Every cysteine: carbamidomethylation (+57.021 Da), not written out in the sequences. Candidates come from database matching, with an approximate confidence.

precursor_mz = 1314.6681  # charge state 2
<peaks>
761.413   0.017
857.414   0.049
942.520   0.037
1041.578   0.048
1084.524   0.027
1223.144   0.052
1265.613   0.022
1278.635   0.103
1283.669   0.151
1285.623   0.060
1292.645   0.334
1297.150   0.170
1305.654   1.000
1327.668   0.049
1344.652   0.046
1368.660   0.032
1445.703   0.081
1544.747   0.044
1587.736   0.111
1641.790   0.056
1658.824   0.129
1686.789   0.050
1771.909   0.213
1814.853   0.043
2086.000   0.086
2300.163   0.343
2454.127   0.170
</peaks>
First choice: GRDTLGQEINVTCE[+14.0157]VQQLLGNNR
Certainty: low
Precursor neutral mass: 2627.322 Da
Annotated peaks: {"y8": 942.52, "y9": 1041.58, "y11": 1344.65, "y12": 1445.70, "y14": 1658.82, "y15": 1771.91, "y18": 2086.00, "y20": 2300.16, "b8": 857.41, "b10": 1084.52, "b14": 1587.74, "b15": 1686.79, "b16": 1814.85, "y11-NH3": 1327.67, "y14-NH3": 1641.79, "p-H2O(2+)": 1305.65}

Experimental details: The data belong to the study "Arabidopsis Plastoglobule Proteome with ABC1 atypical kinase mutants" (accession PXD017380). Origin (species): Arabidopsis thaliana. The study asks how loss of ABC1 atypical kinases changes the protein composition of chloroplast plastoglobules and thylakoids in Arabidopsis. Wild type and null mutants abc1k1, abc1k3 and abc1k6 were grown on soil, and plastoglobule and thylakoid proteins were separated on two gels (biological replicates). Each lane was cut into gel slices and analysed by label-free LC-MS/MS. Experimental condition: strain: Col-0; time: 2.5 weeks growth; medium: soil, 16 hour photoperiod. Digestion was done with trypsin. The spectra were recorded on Q Exactive.